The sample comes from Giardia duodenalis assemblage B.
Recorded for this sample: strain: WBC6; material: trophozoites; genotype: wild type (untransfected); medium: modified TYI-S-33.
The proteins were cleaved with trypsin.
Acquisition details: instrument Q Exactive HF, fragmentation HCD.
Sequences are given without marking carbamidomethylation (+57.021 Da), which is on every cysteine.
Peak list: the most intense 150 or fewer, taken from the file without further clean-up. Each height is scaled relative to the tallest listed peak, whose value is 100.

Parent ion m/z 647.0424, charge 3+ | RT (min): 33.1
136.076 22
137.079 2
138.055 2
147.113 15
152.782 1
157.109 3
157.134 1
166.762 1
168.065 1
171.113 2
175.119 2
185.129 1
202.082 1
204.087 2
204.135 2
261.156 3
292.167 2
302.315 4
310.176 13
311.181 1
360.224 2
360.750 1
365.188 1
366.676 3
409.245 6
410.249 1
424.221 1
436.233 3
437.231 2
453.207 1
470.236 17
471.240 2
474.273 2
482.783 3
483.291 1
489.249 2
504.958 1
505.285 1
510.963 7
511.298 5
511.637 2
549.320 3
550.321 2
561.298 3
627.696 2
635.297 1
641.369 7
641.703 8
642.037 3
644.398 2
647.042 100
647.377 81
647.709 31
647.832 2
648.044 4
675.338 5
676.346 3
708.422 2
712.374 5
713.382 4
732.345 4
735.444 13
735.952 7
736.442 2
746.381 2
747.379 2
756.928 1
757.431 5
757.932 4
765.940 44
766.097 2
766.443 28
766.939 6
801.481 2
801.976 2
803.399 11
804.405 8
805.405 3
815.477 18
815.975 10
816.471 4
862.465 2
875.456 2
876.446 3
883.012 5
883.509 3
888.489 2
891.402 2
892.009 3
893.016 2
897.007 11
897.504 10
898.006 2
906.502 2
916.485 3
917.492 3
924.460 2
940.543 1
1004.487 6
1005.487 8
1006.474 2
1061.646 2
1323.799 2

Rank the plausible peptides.
RPTDKPLRLPIQDVYK
Assignment confidence: 99%

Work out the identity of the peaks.
- 647.04: parent 3+
- 647.38: parent 3+ isotope
- 765.94: b13 2+
- 647.71: parent 3+ 2nd isotope
- 766.44: b13 2+ isotope
- 136.08: imm. Y
- 815.48: b14 2+
- 470.24: b4
- 147.11: y1
- 310.18: y2
- 735.44: y12 2+
- 897.01: b15 2+
- 897.50: b15 2+ isotope
- 815.98: b14 2+ isotope
- 641.70: parent-NH3 3+ isotope
- 641.37: parent-NH3 3+
- 735.95: y12 2+ isotope
- 766.94: b13 2+ 2nd isotope
- 409.25: y3
- 757.43: b13-NH3 2+
- 648.04: parent 3+ 3rd isotope
- 816.47: b14 2+ 2nd isotope
- 757.93: b13-NH3 2+ isotope
- 642.04: parent-NH3 3+ 2nd isotope
- 892.01: y15 2+
- 482.78: b8 2+
- 471.24: b4 isotope
- 898.01: b15 2+ 2nd isotope
- 708.42: b12 2+
- 137.08: imm. Y isotope
- 292.17: y2-H2O
- 644.40: b11 2+
- 888.49: b15-NH3 2+
- 474.27: b8-NH3 2+
- 862.47: y7
- 756.93: b13-H2O 2+
- 311.18: y2 isotope
- 453.21: b4-NH3
- 635.30: y5-NH3
- 410.25: y3 isotope